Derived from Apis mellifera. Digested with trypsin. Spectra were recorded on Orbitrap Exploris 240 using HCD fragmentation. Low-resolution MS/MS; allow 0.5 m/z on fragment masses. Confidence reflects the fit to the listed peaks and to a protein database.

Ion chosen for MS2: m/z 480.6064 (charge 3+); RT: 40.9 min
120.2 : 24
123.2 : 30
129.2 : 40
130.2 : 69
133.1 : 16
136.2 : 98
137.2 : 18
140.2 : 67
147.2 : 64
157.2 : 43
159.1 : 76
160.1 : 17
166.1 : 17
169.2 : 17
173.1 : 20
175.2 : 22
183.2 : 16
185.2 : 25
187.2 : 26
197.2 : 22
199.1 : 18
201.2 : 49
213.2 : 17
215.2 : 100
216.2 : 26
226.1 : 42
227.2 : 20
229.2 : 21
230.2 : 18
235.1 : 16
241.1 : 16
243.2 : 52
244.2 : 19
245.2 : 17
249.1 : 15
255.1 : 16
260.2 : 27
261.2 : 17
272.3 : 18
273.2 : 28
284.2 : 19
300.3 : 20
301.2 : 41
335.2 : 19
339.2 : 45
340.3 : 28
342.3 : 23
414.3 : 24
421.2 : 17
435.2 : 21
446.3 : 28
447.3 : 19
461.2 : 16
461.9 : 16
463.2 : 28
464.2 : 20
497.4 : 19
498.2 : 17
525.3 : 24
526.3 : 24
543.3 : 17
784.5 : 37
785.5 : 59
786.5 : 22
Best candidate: IELYHPQLWIK, 99%
Elemental formula: C71H106N16O16 | Mass error: +0.1 ppm | Share of listed intensity explained: 29% | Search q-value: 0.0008 | Taxon: Apis mellifera | Stretches of unproven order: I1-E2, L3-Y4, P6-L8
What each peak is: 147.2 [y1], 260.2 [y2], 446.3 [y3], 784.5 [y6], 461.2 [y7(2+)], 243.2 [b2], 129.2 [y1-H2O], 215.2 [a2], 136.2 [immonium Y], 159.1 [immonium W]